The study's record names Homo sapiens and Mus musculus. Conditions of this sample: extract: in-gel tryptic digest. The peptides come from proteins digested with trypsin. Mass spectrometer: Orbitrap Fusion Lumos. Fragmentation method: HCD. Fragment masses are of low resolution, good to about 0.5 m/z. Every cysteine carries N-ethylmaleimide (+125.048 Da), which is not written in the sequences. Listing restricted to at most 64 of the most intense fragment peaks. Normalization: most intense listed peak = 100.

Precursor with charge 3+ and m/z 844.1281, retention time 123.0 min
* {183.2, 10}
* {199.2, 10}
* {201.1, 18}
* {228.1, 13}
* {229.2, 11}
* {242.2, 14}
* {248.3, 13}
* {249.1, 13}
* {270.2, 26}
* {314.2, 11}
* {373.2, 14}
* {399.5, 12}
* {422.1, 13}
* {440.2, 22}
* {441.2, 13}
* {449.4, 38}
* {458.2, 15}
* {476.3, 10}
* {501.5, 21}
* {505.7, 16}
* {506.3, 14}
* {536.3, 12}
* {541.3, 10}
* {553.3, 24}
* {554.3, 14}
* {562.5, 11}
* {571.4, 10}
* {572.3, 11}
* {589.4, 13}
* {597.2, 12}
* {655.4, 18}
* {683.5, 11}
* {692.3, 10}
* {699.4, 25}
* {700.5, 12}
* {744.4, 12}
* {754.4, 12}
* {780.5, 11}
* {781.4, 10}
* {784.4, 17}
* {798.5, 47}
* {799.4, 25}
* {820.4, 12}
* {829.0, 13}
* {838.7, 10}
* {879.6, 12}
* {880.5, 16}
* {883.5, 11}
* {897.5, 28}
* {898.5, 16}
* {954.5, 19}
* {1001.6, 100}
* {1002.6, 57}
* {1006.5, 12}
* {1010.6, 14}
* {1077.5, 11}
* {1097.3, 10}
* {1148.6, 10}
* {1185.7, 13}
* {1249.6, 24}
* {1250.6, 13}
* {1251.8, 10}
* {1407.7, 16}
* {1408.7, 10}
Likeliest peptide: [Acetyl]-LNTSIQVVLLSATM[Oxidation]PTDVLEVTK (tentative)
Neutral mass: 2529.362 Da
Identified fragments:
242.2 a2
248.3 y2
270.2 b2
440.2 b4-H2O
449.4 b8++
458.2 b4
476.3 y4
501.5 y9++
553.3 b5-H2O
571.4 b5 or y5-H2O
589.4 y5
692.3 b13++
699.4 b6
700.5 b6 iso1
780.5 b7-H2O
798.5 b7
799.4 b7 iso1
879.6 b8-H2O
880.5 b8-NH3
897.5 b8
898.5 b8 iso1
1001.6 y9
1002.6 y9 iso1
1010.6 b9
1148.6 y10
1249.6 y11
1250.6 y11 iso1
1407.7 y13
1408.7 y13 iso1